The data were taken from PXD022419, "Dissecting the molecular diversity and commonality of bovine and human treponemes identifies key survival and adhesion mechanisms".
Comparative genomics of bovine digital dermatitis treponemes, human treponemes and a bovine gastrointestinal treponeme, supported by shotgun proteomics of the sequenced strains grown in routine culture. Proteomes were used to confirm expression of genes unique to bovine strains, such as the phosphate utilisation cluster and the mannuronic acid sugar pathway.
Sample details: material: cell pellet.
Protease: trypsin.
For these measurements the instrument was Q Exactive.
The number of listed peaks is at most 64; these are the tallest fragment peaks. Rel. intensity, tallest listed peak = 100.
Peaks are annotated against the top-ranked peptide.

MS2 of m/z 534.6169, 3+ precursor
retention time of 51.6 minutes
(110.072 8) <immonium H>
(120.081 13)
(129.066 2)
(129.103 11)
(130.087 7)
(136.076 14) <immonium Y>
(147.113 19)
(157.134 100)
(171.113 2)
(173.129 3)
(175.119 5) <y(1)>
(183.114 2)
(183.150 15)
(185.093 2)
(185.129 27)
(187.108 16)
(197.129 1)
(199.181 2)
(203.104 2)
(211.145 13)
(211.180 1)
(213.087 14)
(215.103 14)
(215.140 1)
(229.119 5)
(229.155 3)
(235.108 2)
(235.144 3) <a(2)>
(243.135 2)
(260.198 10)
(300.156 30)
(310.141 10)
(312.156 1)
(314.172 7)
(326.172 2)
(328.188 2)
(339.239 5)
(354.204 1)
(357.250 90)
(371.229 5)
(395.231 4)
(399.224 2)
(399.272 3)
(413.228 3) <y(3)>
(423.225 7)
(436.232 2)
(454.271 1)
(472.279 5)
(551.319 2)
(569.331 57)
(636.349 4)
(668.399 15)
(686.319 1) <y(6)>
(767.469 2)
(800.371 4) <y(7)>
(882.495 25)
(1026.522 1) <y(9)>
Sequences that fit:
* VYALEILNGTDTHR (prob. 90%)
Observed mass: 1600.829 Da | Order taken from the database: V1-E5, G9-D11, T12-H13
Likely also present: AIDVVPDPLK [z=2] - y(1) 147.113, b(2) 185.129, y(2) 260.198, b(3) 300.156, y(3) 357.250, b(4) 399.224, y(4) 472.279, y(5) 569.331, y(6) 668.399, y(7) 767.469, y(8) 882.495